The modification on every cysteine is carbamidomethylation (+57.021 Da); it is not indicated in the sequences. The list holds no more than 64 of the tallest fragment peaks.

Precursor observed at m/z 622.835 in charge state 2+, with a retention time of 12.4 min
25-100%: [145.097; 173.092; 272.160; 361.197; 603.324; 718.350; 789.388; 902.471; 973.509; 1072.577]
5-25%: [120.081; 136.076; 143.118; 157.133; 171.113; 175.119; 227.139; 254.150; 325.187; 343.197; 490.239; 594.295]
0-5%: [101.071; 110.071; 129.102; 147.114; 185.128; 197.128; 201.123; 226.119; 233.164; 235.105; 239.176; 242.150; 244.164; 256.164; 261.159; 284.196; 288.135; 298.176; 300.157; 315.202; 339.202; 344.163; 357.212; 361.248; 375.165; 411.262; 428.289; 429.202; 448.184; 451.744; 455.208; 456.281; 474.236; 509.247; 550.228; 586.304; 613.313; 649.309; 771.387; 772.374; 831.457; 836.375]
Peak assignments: y(1) +R at 175.12 | y(2) +W at 361.20 | y(3) +E at 490.24 | y(4) +L at 603.32 | y(5) +D at 718.35 | y(6) +A at 789.39 | y(7) +I at 902.47 | y(7)^2+ at 451.74 | y(8) +A at 973.51 | y(9) +V at 1072.58 | b(2) +TA at 173.09 | b(3) +V at 272.16 | b(4) +A at 343.20 | b(5) +I at 456.28 | b(3)-H2O at 254.15 | b(4)-H2O at 325.19 | a(2) at 145.10 | a(3) at 244.16 | a(4) at 315.20 | a(5) at 428.29 | int(AV-CO) at 143.12 | int(AI-CO) at 157.13 | int(AV) at 171.11 | int(AI) at 185.13 | int(AVA) at 242.15 | int(AIA) at 256.16 | int(VAI) at 284.20 | int(IAD) at 300.16
ID: TAVAIADLEWR [firm, 99%]
Molecular formula: C56H89N15O17
Intensity explained: 85%
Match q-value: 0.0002
Order not shown by the fragments: T1-A2

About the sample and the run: Protease for the digest: trypsin. The experiment used Orbitrap Fusion Lumos as its mass spectrometer.